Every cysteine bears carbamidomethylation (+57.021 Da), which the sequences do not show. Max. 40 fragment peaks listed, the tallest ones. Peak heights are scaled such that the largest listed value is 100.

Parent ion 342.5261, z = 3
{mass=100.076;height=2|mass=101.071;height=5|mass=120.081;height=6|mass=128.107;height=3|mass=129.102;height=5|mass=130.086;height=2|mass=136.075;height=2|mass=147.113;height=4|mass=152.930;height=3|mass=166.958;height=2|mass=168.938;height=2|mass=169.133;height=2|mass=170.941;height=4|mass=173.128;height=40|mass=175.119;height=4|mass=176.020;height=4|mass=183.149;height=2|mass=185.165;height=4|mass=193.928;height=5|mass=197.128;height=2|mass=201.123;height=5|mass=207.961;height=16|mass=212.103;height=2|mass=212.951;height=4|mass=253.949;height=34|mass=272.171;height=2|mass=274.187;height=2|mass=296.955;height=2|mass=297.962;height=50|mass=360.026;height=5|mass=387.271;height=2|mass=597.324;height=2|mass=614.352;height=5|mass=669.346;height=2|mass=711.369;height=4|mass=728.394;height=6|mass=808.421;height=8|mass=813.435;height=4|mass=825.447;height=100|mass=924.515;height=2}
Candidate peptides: {"TVPNWRPR": "99%"}
Modified residues: none; Molecular formula: C46H72N16O11; Cleavages seen: 6 of 7; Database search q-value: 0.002; Observed mass: 1024.556 Da; Order not shown by the fragments: W5-R6
Assignments:
m/z 175.119: y(1)
m/z 272.171: y(2)
m/z 614.352: y(4)
m/z 728.394: y(5)
m/z 825.447: y(6)
m/z 924.515: y(7)
m/z 201.123: b(2)
m/z 597.324: y(4)-NH3
m/z 711.369: y(5)-NH3
m/z 808.421: y(6)-NH3
m/z 173.128: a(2)
m/z 169.133: internal VP-CO
m/z 197.128: internal VP
m/z 212.103: internal PN

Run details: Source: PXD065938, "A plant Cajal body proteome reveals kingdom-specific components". Sample species: Nicotiana benthamiana. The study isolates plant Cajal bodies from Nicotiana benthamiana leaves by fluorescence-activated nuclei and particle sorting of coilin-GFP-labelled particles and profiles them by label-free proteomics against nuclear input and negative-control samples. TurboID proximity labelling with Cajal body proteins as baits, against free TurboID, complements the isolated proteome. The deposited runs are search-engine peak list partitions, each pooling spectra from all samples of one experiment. Experimental condition: material: leaf nuclear fractions and isolated Cajal bodies; extract: fluorescence-activated sorted nuclei and particles, crosslink reversed; method: label-free, Orbitrap Exploris 480, top20 HCD; pooled peak list. Protein cleavage by trypsin. The peak lists were processed by MaxQuant, which moves fragments of known charge to their 1+ m/z.